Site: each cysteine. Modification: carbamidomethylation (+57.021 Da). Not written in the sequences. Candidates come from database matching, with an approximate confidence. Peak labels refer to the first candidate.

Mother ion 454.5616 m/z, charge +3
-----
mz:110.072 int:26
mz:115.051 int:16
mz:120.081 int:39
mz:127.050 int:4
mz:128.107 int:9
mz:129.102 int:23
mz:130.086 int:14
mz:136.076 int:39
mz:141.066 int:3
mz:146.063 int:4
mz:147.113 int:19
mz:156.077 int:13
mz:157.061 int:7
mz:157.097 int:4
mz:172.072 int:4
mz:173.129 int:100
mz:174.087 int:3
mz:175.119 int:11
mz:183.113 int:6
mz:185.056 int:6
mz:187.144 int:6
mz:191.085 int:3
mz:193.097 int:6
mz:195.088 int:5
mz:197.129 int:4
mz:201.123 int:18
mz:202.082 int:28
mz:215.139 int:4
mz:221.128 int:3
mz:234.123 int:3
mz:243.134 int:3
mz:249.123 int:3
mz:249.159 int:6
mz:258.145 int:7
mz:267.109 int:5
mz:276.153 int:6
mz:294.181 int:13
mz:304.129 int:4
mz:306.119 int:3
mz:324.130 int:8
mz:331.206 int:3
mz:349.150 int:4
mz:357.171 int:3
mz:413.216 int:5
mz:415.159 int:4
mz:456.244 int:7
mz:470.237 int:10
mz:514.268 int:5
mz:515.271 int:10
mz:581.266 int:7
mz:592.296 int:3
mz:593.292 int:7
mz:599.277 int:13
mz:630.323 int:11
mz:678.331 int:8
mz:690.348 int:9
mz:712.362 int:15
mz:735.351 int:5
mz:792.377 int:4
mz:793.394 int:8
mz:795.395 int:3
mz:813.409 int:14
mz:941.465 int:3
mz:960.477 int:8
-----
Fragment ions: 147.113 [y1 +K] | 276.153 [y2 +E] | 413.216 [y3 +H] | 470.237 [y4 +G] | 599.277 [y5 +E] | 712.362 [y6 +L] | 813.409 [y7 +T] | 960.477 [y8 +F] | 201.123 [b2 +SI] | 129.102 [y1-H2O] | 130.086 [y1-NH3] | 258.145 [y2-H2O] | 581.266 [y5-H2O] | 795.395 [y7-H2O] | 183.113 [b2-H2O] | 173.129 [a2] | 174.087 [internal-SN-CO] | 187.144 [internal-TL-CO] | 195.088 [internal-GH] | 197.129 [internal-TL-H2O] | 202.082 [internal-SN] | 215.139 [internal-TL] | 221.128 [internal-FT-CO] | 243.134 [internal-LE] | 249.123 [internal-FT] | 267.109 [internal-HE] | 306.119 [internal-EGH-H2O] | 324.130 [internal-EGH] | 349.150 [internal-SNF] | 110.072 [immonium H] | 120.081 [immonium F]
Assignment: SISNFTLEGHEK
Estimated confidence: 99%
Modifications: none
Calculated monoisotopic mass: 1360.6623 Da
Matched intensity: 63%
Specificity: one end was not made by the enzyme
Stretches of unproven order: S1-I2, S3-N4

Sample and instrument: The study's record names Spodoptera frugiperda and Trichoplusia ni. Sample details: strain: Sf21; material: cells; extract: tryptic peptides, high pH reversed-phase prefractionated; method: MaxQuant Andromeda peak list, HCD FTMS. Protease used: trypsin. Note that fragments of known charge are reported as if singly charged.